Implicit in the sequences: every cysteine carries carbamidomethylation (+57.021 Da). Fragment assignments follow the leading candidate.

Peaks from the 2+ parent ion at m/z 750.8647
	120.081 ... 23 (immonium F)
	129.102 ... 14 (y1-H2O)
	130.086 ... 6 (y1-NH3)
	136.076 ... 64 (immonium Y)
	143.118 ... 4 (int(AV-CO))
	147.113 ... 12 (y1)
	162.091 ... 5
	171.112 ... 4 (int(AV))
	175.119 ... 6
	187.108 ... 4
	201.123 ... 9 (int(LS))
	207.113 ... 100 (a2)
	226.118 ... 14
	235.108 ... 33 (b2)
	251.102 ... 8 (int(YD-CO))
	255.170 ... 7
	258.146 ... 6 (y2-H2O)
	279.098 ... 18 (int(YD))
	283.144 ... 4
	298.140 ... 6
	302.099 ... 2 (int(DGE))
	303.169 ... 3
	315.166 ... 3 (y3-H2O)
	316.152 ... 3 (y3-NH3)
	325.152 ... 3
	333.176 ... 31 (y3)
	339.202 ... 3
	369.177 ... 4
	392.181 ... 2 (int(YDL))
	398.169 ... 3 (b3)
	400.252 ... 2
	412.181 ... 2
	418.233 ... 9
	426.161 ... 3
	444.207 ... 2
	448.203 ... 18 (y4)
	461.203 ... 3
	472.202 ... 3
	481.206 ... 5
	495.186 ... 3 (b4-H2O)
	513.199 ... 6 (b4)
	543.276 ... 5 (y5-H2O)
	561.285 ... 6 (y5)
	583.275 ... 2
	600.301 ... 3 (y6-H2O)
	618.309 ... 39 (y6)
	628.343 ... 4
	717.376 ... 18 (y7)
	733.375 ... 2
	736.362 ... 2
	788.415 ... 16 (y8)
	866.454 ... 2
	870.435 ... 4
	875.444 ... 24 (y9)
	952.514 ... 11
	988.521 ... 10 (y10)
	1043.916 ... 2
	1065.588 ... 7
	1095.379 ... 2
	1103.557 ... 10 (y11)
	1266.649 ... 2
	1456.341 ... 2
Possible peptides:
1. SFYDLSAVGLDGEK (prob. 99%)
Theoretical neutral mass: 1499.7144 Da | Mass error: +0.3 ppm | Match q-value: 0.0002 | Observed mass: 1499.715 Da

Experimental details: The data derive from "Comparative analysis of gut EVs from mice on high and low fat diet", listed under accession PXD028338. Organism(s): Mus musculus. Small intestine cultured overnight in EV-depleted RPMI; EVs isolated from the conditioned medium by differential ultracentrifugation and sucrose cushion; FASP trypsin digestion; nano-LC C18 Orbitrap positive-mode data-dependent top-15 HCD MS/MS. Sample conditions: material: small intestine-derived extracellular vesicles; treatment: high-fat diet; extract: ultracentrifugation and sucrose cushion EV pellet. Cleaved with trypsin. The data come from Q Exactive HF.